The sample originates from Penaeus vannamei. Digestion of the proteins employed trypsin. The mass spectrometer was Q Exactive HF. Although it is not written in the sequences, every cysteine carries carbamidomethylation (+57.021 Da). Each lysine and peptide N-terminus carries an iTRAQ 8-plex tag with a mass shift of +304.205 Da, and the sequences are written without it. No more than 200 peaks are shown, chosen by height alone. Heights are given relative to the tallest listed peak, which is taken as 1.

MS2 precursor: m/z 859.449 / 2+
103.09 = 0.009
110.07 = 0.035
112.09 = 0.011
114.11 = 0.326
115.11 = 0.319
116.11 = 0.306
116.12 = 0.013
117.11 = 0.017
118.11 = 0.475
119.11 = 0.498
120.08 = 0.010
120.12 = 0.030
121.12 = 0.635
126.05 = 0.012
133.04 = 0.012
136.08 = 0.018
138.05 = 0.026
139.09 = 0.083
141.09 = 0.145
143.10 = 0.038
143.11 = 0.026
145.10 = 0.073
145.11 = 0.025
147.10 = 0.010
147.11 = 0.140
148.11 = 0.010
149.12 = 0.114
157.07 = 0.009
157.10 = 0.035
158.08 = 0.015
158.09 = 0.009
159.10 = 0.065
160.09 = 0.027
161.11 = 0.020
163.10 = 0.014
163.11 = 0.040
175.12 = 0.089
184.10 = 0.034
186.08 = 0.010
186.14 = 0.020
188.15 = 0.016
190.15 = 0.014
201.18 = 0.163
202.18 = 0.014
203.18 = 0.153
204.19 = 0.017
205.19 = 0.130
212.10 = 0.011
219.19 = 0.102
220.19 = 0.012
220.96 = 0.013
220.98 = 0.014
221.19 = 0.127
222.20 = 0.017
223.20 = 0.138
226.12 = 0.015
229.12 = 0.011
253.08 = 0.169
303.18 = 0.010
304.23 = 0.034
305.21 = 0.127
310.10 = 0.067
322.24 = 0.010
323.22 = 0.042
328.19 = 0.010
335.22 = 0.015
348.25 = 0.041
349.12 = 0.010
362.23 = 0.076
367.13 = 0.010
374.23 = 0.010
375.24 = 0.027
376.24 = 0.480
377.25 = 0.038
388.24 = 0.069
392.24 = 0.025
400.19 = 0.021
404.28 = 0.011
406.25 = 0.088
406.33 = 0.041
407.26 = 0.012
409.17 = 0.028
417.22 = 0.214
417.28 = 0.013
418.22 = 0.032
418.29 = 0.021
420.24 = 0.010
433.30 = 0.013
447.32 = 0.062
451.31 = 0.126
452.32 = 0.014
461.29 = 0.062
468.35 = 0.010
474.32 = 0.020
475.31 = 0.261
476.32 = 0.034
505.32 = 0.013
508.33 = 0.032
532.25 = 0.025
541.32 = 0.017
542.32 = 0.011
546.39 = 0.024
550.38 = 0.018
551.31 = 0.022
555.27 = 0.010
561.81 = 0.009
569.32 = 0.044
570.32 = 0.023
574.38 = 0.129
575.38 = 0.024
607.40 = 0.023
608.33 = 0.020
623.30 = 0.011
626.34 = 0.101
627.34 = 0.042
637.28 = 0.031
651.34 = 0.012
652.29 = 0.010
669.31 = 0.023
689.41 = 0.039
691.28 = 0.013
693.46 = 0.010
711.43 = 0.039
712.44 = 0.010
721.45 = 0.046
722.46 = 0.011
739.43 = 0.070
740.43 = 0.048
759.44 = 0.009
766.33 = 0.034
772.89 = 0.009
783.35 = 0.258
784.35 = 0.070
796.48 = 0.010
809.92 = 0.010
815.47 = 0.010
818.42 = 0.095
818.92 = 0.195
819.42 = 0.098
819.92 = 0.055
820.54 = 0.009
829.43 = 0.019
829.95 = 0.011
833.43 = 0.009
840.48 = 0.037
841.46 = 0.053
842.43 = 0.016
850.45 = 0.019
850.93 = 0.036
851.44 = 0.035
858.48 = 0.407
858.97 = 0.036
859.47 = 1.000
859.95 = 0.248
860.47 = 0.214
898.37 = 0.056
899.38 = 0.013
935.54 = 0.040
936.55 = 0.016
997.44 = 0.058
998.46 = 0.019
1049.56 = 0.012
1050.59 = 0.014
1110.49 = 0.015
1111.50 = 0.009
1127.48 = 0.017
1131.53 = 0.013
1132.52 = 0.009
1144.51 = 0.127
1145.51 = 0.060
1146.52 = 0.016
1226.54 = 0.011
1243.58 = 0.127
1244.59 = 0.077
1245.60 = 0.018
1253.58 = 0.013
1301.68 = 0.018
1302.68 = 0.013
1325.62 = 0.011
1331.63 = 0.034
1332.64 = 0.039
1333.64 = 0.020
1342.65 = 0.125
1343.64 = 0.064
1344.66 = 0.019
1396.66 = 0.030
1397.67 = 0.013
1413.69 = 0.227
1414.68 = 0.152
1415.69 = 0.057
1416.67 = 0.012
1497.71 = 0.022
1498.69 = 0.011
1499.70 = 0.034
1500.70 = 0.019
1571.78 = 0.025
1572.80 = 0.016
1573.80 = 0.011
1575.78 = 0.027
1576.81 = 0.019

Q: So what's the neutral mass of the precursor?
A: 1716.883 Da, from (m/z − 1.00728) × 2.

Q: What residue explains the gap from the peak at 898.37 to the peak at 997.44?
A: The residue matching the gap of 99.07 is valine (V), residue mass 99.07.

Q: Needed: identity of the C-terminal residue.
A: Arginine, symbol R.

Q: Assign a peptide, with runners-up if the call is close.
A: AVVFVDNHDNQR (firm, 99%)

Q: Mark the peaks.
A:
m/z 175.12: y1
m/z 303.18: y2
m/z 417.22: y3
m/z 532.25: y4
m/z 669.31: y5
m/z 783.35: y6
m/z 898.37: y7
m/z 997.44: y8
m/z 1144.51: y9
m/z 1243.58: y10
m/z 1342.65: y11
m/z 376.24: b1
m/z 475.31: b2
m/z 574.38: b3
m/z 721.45: b4
m/z 935.54: b6
m/z 1301.68: b9
m/z 651.34: b9²⁺
m/z 158.09: y1-NH3
m/z 400.19: y3-NH3
m/z 652.29: y5-NH3
m/z 766.33: y6-NH3
m/z 1127.48: y9-NH3
m/z 1226.54: y10-NH3
m/z 1325.62: y11-NH3
m/z 348.25: a1
m/z 447.32: a2
m/z 546.39: a3
m/z 693.46: a4
m/z 850.45: precursor-H2O²⁺
m/z 850.93: precursor-NH3²⁺
m/z 110.07: imm H
m/z 112.09: imm R-NH3
m/z 114.11: tag reporter
m/z 115.11: tag reporter
m/z 116.11: tag reporter
m/z 116.12: tag reporter
m/z 117.11: tag reporter
m/z 118.11: tag reporter
m/z 119.11: tag reporter
m/z 120.12: tag reporter
m/z 121.12: tag reporter
m/z 377.25: b1+i
m/z 418.22: y3+i
m/z 476.32: b2+i
m/z 575.38: b3+i
m/z 722.46: b4+i
m/z 784.35: y6+i
m/z 851.44: precursor-NH3²⁺+i
m/z 899.38: y7+i
m/z 936.55: b6+i
m/z 1145.51: y9+i
m/z 1146.52: y9+2i
m/z 1244.59: y10+i
m/z 1245.60: y10+2i
m/z 1302.68: b9+i

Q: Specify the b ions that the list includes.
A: b1, b2, b3, b4, b6 and b9.